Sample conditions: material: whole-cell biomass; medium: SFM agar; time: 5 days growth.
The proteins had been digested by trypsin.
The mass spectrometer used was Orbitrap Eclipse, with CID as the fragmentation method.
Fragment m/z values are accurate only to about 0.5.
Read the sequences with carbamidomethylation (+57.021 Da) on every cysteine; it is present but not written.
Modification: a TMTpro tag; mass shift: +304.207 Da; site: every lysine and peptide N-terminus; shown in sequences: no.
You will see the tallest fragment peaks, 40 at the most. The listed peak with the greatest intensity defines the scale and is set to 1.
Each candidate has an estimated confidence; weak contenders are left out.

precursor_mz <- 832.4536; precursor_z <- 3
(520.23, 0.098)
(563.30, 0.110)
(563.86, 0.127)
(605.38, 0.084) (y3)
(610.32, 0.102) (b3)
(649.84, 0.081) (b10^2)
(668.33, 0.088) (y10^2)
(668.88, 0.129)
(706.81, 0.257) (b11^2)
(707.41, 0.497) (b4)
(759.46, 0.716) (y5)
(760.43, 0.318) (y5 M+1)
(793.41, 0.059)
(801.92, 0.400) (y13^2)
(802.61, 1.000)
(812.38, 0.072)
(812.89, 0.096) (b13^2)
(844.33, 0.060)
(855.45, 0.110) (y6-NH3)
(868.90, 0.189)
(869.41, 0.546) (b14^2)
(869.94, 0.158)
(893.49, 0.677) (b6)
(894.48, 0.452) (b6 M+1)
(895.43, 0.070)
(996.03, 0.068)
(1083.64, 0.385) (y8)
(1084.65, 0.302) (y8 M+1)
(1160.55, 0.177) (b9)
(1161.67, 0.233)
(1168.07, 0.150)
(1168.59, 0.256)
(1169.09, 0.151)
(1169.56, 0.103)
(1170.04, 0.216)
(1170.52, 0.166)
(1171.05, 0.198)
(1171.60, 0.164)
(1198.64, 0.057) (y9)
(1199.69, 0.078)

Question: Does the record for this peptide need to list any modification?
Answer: None to report.

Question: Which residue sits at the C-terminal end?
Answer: Lysine (K)

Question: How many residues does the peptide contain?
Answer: It has 19 residues.

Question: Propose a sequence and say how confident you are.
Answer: SFAPADPAVHDPNLPGPGK, 0.99